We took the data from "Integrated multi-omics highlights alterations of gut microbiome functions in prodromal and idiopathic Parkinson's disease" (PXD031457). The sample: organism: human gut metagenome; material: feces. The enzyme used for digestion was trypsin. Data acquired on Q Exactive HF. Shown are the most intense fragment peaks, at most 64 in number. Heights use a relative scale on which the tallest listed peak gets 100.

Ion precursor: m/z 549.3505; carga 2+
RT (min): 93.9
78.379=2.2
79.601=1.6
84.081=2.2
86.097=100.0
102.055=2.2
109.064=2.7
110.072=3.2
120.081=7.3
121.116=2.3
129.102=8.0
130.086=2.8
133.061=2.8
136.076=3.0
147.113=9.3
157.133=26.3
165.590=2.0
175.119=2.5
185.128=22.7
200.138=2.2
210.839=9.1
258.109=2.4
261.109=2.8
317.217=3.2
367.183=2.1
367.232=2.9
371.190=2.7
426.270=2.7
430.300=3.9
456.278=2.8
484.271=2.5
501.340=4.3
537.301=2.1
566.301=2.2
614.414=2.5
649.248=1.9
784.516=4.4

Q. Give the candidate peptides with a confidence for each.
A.
#1 IAEGLIALAVK	very high, 99%

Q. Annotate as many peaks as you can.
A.
86.097: imm. L/I
157.133: a2
185.128: b2
147.113: y1
129.102: y1-H2O
784.516: y8
501.340: y5
430.300: y4
317.217: y3
130.086: y1-NH3
456.278: a5
371.190: b4
614.414: y6
484.271: b5
258.109: int. AEG
84.081: imm. K-NH3
102.055: imm. E

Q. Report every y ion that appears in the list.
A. y1, y3, y4, y5, y6 and y8.

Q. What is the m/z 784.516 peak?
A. The peak at m/z 784.516 comes from y8, that is, the last 8 residues (GLIALAVK), charge 1+.

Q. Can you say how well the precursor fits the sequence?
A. Using the theoretical m/z of 549.3501, one obtains an error of +0.8 ppm.

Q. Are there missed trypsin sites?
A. It has none.